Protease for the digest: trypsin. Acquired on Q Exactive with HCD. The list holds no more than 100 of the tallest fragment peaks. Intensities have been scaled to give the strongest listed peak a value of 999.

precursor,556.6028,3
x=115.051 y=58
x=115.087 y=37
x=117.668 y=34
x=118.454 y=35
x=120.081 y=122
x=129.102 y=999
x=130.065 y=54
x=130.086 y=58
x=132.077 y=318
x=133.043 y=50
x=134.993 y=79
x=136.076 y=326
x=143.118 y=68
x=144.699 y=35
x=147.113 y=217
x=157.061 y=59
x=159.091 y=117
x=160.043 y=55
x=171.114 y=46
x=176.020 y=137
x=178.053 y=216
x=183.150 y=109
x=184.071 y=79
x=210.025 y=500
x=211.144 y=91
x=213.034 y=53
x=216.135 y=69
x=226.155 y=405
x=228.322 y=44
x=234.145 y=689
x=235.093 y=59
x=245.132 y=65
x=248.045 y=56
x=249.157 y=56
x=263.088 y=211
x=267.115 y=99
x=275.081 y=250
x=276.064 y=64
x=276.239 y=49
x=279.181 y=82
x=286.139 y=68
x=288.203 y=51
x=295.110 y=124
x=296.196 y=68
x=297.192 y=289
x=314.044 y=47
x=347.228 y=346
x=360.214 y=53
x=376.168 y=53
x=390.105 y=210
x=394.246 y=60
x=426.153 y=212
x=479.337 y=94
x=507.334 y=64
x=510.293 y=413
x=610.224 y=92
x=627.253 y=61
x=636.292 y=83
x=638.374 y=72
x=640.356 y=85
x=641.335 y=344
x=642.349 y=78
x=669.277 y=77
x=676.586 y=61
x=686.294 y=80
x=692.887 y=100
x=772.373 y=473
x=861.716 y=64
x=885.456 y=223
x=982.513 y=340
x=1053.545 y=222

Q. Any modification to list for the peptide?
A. Yes. Present: carbamidomethylation on C2.

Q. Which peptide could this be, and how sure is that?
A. NC(+57.02)DPKAPLMMYISK (prob. 0.99)

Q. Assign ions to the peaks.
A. 129.102 is y1-H2O; 234.145 is y2; 772.373 is y6; 510.293 is y4; 226.155 is internal PK; 347.228 is y3; 641.335 is y5; 982.513 is y8; 136.076 is Y immonium; 297.192 is internal PKA; 275.081 is b2; 885.456 is y7; 1053.545 is y9; 147.113 is y1; 426.153 is internal MMY; 263.088 is internal MM; 390.105 is b3; 295.110 is internal MY; 183.150 is internal PL-CO; 267.115 is internal MY-CO; 211.144 is internal PL; 636.292 is internal PLMMY; 686.294 is b6; 216.135 is y2-H2O; 245.132 is internal LM; 276.064 is internal C(+57.02)D; 394.246 is internal PKAP; 235.093 is internal MM-CO; 130.086 is y1-NH3; 133.043 is C(cam) immonium

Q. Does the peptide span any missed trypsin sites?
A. 1 missed: after K5.